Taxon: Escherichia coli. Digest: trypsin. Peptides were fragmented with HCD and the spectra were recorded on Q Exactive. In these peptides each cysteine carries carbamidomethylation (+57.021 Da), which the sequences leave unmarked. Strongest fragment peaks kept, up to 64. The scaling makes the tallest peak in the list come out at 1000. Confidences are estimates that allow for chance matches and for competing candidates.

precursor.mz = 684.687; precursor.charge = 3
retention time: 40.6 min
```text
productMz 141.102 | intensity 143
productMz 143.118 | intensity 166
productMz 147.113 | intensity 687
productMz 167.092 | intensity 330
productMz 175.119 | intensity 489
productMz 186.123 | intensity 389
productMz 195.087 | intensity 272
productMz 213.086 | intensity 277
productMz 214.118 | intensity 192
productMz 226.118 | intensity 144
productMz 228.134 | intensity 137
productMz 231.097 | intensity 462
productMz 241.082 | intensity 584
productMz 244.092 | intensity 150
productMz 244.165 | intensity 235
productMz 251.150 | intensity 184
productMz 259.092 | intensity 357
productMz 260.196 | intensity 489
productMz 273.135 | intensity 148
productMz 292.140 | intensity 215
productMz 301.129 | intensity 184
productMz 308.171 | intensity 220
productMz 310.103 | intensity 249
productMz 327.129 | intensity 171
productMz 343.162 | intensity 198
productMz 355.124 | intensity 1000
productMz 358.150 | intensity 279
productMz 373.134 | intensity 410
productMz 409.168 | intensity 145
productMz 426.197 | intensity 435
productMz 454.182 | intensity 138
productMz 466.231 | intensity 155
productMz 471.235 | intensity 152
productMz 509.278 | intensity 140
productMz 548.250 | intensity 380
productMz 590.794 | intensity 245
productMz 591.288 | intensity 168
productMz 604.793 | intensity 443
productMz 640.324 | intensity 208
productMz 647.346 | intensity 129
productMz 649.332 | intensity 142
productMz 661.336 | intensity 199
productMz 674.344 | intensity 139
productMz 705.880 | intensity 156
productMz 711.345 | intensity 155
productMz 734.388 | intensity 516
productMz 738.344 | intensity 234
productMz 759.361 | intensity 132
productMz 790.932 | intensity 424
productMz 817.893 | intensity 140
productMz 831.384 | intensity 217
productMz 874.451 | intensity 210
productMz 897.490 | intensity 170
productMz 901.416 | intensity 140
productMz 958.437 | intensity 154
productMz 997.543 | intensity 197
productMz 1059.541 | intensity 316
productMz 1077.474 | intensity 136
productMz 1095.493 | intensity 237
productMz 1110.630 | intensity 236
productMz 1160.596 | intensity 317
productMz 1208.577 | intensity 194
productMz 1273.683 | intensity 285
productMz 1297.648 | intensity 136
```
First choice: EENVIGHYITDRDHIIK
Est. probability: 99%
Other candidates: none close
Elemental formula: C90H142N26O29
Bonds covered: 10 of 16
Source protein: Oxidoreductase YdhF (ydhF, P76187)
Taxon: Escherichia coli
Order not shown by the fragments: T10-I15
Peak labels:
y1: 147.113
a2: 231.097
b2-H2O: 241.082
b2: 259.092
y2: 260.196
int IGH: 308.171
int ENV: 343.162
b3-H2O: 355.124
int GHY: 358.150
b3: 373.134
int IGHY: 471.235
y11++: 705.880
y12++: 734.388
y13++: 790.932
b14-H2O++: 831.384
y15++: 897.490
y8: 997.543
y9: 1110.630
y10: 1273.683